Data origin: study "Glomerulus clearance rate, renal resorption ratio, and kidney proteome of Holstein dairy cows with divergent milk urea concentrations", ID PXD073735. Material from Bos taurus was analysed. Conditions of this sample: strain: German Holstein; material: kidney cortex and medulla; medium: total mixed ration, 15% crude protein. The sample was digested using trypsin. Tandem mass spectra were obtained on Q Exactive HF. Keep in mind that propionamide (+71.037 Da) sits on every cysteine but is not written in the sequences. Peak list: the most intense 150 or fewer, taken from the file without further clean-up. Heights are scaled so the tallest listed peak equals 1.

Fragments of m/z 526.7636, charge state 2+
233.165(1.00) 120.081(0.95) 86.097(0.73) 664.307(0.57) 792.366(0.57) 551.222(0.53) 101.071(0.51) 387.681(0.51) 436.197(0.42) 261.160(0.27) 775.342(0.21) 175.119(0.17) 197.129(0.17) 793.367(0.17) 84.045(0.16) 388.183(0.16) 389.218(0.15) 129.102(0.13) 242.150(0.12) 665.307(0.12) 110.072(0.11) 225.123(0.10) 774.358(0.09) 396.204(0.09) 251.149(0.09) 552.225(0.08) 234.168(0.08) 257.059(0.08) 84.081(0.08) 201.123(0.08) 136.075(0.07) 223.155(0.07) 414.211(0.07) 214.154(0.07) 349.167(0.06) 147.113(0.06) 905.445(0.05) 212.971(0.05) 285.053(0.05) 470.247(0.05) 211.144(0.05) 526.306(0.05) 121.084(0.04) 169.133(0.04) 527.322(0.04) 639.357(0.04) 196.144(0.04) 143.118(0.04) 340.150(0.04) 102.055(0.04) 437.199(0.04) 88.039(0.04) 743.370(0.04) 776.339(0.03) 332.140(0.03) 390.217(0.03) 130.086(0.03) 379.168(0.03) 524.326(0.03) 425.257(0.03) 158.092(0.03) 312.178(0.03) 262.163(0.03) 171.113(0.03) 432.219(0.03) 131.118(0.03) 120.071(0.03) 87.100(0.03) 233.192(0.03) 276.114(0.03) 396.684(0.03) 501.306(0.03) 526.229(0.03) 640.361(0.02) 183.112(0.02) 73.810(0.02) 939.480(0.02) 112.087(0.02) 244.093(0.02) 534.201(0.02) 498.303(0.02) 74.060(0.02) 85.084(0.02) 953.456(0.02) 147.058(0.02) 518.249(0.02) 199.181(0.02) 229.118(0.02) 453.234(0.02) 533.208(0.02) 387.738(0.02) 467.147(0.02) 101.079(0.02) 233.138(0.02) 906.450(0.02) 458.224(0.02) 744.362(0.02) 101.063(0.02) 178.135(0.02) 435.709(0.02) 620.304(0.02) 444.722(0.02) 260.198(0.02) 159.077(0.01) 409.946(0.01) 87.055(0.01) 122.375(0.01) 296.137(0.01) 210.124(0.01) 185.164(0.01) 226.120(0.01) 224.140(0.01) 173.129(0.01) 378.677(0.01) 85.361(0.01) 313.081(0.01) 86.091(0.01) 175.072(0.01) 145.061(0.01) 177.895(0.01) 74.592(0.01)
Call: FLQIDSCR
How sure: 99%
Molecular formula: C45H73N13O14S; Cleavages seen: 7 of 7; Organism: Bos taurus; Order not shown by the fragments: none
Annotated peaks: [(175.119, "y1"), (349.167, "y2"), (436.197, "y3"), (551.222, "y4"), (276.114, "y4²⁺"), (664.307, "y5"), (792.366, "y6"), (396.684, "y6²⁺"), (905.445, "y7"), (453.234, "y7²⁺"), (261.160, "b2"), (389.218, "b3"), (158.092, "y1-NH3"), (332.140, "y2-NH3"), (533.208, "y4-H2O"), (534.201, "y4-NH3"), (774.358, "y6-H2O"), (775.342, "y6-NH3"), (387.681, "y6-H2O²⁺"), (233.165, "a2"), (518.249, "parent-NH3²⁺"), (201.123, "internal ID-CO"), (214.154, "internal LQ-CO"), (229.118, "internal ID"), (242.150, "internal LQ"), (84.045, "imm Q-NH3"), (86.097, "imm L/I"), (88.039, "imm D"), (101.071, "imm Q"), (112.087, "imm R-NH3"), (120.081, "imm F"), (87.100, "imm L/I M+1"), (121.084, "imm F M+1"), (234.168, "a2 M+1"), (262.163, "b2 M+1"), (388.183, "y6-H2O²⁺ M+1"), (437.199, "y3 M+1"), (552.225, "y4 M+1"), (665.307, "y5 M+1"), (776.339, "y6-NH3 M+1"), (793.367, "y6 M+1"), (906.450, "y7 M+1")]